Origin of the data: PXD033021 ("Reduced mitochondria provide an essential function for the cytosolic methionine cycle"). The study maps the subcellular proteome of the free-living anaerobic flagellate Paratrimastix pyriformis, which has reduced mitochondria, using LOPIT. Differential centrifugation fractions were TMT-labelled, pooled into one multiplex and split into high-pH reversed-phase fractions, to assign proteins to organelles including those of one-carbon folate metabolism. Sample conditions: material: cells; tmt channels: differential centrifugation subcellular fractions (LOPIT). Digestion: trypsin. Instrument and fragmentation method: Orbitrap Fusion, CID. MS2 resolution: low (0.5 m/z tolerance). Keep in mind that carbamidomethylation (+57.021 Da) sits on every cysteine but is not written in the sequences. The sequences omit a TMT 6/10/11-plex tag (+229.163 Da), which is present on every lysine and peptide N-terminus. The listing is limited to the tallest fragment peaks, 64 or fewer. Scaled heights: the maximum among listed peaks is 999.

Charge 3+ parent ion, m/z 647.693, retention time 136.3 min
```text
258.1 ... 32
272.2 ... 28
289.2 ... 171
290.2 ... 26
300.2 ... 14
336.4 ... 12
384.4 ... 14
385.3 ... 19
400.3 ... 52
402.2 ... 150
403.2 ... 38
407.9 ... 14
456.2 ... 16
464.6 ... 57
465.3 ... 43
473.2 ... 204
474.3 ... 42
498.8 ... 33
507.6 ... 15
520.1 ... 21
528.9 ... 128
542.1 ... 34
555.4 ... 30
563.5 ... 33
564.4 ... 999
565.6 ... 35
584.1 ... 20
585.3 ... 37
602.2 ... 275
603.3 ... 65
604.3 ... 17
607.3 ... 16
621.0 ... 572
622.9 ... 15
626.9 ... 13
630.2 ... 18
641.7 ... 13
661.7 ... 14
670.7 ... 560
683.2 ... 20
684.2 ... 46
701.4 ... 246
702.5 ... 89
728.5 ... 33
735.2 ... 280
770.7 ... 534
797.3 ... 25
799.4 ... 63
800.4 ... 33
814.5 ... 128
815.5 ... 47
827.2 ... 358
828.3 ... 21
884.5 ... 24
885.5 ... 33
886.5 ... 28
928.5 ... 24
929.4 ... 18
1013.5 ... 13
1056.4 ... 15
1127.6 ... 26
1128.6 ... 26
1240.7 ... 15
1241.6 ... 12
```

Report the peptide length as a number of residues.
Its length is 16 residues.

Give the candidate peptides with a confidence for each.
AQLEGAEQALVEALNR (0.99)

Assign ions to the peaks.
289.2 y2, 402.2 y3, 473.2 y4, 602.2 y5, 701.4 y6, 814.5 y7, 885.5 y8, 1013.5 y9, 728.5 b5, 799.4 b6, 928.5 b7, 528.9 b8++, 1127.6 b9, 564.4 b9++, 621.0 b10++, 670.7 b11++, 735.2 b12++, 770.7 b13++, 827.2 b14++, 585.3 y5-NH3, 555.4 b9-H2O++, 403.2 y3 isotope, 474.3 y4 isotope, 603.3 y5 isotope, 702.5 y6 isotope, 800.4 b6 isotope, 815.5 y7 isotope, 929.4 b7 isotope

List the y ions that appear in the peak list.
y2, y3, y4, y5, y6, y7, y8 and y9.

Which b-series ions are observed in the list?
b5, b6, b7, b8, b9, b10, b11, b12, b13 and b14.

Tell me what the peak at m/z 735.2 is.
The peak at m/z 735.2 comes from b12++, that is, the first 12 residues (AQLEGAEQALVE), charge 2+.